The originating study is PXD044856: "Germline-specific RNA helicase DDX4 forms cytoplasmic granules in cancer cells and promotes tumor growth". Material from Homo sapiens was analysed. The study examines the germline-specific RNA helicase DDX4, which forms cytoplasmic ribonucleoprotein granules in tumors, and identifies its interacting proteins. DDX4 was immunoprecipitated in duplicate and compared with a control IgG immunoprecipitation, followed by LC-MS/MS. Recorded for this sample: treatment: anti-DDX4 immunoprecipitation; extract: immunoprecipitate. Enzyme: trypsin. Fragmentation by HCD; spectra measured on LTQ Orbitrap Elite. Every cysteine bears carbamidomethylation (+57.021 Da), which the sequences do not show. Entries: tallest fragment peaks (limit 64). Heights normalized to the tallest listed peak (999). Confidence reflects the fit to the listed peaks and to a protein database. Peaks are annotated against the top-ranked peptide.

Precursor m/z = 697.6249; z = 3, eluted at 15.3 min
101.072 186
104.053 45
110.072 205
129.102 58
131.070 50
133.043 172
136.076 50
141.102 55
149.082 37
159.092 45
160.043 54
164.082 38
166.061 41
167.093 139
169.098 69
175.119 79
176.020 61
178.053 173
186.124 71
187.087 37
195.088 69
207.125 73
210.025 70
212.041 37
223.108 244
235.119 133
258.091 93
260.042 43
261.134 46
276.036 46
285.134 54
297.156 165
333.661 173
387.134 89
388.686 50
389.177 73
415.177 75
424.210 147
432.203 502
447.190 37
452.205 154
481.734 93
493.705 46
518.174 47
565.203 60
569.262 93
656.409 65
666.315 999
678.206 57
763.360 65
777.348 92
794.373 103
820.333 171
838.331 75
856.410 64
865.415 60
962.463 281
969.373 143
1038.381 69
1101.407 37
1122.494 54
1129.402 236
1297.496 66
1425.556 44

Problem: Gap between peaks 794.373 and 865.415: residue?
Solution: The residue matching the gap of 71.042 is alanine (A), residue mass 71.037.

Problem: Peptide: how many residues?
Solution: Residue count: 17.

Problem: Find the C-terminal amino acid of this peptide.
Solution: R, that is, arginine.

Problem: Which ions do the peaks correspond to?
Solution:
- 175.12: y1
- 432.20: y3
- 569.26: y4
- 285.13: y4 2+
- 666.32: y5
- 333.66: y5 2+
- 794.37: y6
- 865.42: y7
- 962.46: y8
- 481.73: y8 2+
- 1122.49: y9
- 820.33: y13 2+
- 452.21: b4
- 838.33: b7
- 969.37: b8
- 1129.40: b9
- 565.20: b9 2+
- 1297.50: b11
- 1425.56: b12
- 415.18: y3-NH3
- 777.35: y6-NH3
- 389.18: y6-NH3 2+
- 424.21: a4
- 1101.41: a9
- 141.10: internal PA-CO
- 167.09: internal GH-CO
- 169.10: internal PA
- 195.09: internal GH
- 207.13: internal HP-CO
- 235.12: internal HP
- 258.09: internal PC
- 297.16: internal PAQ
- 387.13: internal PCE
- 518.17: internal PCEM
- 678.21: internal PCEMC
- 101.07: immonium Q
- 104.05: immonium M
- 110.07: immonium H
- 133.04: immonium C(cam)
- 159.09: immonium W

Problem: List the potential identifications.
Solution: AWGHPCEMCPAQPHPCR
Probability correct: 0.99

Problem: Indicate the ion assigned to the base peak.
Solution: m/z 666.315, ion y5, the last 5 residues (PHPCR), charge 1+.

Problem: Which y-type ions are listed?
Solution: y1, y3, y4, y5, y6, y7, y8, y9 and y13.

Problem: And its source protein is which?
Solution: Fibrillin-1 (FBN1, P35555), residues 216 to 232.

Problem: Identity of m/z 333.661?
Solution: mz=333.661; ion=y5 2+; description=the last 5 residues (PHPCR), charge 2+